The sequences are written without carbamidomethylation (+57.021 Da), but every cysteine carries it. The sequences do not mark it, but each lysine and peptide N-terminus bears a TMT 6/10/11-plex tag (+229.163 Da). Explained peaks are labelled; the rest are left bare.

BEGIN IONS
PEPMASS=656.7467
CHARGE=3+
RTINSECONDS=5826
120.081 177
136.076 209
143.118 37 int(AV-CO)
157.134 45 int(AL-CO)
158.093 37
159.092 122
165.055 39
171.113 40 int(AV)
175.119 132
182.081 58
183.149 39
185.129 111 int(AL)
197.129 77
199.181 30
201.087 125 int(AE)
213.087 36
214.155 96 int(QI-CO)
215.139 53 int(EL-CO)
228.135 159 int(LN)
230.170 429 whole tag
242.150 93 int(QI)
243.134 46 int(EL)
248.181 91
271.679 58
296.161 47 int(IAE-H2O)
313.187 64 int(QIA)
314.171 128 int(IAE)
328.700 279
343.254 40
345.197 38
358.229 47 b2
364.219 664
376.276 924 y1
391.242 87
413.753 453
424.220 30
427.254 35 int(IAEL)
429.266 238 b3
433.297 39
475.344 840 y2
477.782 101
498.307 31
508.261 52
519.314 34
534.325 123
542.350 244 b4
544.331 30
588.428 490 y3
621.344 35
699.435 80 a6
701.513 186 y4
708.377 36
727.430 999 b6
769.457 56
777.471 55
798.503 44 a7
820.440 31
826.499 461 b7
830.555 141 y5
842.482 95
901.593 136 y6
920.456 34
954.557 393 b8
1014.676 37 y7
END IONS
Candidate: GAALNAVQIAELLVK
Probability correct: 99%
Calculated mass: 1967.2185 Da | Bonds covered: 12 of 14 | Species: Synechococcus elongatus | Measured neutral mass: 1967.218 Da | Residues whose order the peaks leave open: G1-A2, N5-A6

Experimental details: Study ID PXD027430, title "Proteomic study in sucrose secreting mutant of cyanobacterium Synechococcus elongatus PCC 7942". The sample was obtained from Synechococcus elongatus PCC 7942 = FACHB-805. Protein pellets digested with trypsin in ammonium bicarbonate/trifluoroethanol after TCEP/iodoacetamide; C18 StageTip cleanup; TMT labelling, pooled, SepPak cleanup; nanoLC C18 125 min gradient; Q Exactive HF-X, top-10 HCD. Cleaved with trypsin.